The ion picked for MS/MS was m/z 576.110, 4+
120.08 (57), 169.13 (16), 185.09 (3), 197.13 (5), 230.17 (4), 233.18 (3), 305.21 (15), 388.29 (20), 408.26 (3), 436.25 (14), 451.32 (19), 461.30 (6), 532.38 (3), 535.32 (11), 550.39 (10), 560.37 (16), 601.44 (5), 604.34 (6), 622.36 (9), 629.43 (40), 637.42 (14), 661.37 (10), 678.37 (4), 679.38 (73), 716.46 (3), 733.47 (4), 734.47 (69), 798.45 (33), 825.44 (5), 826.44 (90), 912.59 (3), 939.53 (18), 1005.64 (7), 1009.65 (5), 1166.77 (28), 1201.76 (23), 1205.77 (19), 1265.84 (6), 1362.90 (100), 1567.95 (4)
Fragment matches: {"451.32": "y1 +K[TMTpro]", "550.39": "y2 +V", "637.42": "y3 +S", "734.47": "y4 +P", "1166.77": "y5 +K[TMTpro]", "1265.84": "y6 +V", "1362.90": "y7 +P", "436.25": "b1 +[TMTpro]-M", "535.32": "b2 +V", "622.36": "b3 +S", "679.38": "b4 +G", "826.44": "b5 +F", "939.53": "b6 +I", "1567.95": "b9 +PVK[TMTpro]", "532.38": "y2-H2O", "716.46": "y4-H2O", "604.34": "b3-H2O", "661.37": "b4-H2O", "408.26": "a1", "798.45": "a5", "169.13": "internal PV-CO", "185.09": "internal PS", "197.13": "internal PV", "629.43": "internal PVK[TMTpro]", "912.59": "internal PVK[TMTpro]PSV", "120.08": "F immonium", "305.21": "cleaved tag"}
Call: [TMTpro]-MVSGFIPVK[TMTpro]PSVK[TMTpro] (99%)
Formula: C89[13C]21H184N18[15N]6O25S; Intensity explained: 85%; Backbone bonds with an ion: 12 of 12; Measured neutral mass: 2300.411 Da

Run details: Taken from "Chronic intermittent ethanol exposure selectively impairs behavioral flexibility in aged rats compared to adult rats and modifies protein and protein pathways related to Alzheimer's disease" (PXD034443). The sample is from Rattus norvegicus. Experimental condition: material: hippocampus; time: aged (70 weeks old at start); tmt mix: ethanol gavage and water gavage rats; fraction: 17. Digest: trypsin. Data acquired on Q Exactive HF.